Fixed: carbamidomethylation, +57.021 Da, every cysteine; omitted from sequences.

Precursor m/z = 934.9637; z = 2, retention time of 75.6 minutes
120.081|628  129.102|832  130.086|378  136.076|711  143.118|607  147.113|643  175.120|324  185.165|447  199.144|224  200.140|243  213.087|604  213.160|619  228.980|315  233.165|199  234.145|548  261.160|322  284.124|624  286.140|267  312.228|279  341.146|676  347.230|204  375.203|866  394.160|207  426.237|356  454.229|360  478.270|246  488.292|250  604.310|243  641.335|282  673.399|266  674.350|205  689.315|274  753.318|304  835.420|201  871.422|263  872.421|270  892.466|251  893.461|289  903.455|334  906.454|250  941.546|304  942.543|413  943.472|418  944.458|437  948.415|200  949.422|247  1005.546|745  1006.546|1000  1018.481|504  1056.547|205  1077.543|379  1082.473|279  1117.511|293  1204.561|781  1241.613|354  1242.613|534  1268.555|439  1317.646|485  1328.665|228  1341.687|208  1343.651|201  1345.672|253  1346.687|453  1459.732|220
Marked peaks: 175.120 -> y1 | 753.318 -> y7 | 1082.473 -> y10 | 1268.555 -> y11 | 261.160 -> b2 | 375.203 -> b3 | 488.292 -> b4 | 903.455 -> y9-CH4SO | 1018.481 -> y10-CH4SO | 1204.561 -> y11-CH4SO | 1317.646 -> y12-CH4SO | 233.165 -> a2 | 120.081 -> F immonium
Top candidate: LFNILWDTIGSETGM[Oxidation]R (0.90)
Modified residues: oxidation on M15; Molecular formula: C83H129N21O26S; Bonds covered: 7 of 15; Measured neutral mass: 1867.913 Da; Order taken from the database: L1-F2, D7-I9, G10-M15

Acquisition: Recorded for this sample: organism: Metallosphaera javensis; material: whole cells; treatment: none (host monoculture). The proteins underwent trypsin digestion. Instrument: Orbitrap Exploris 480, HCD.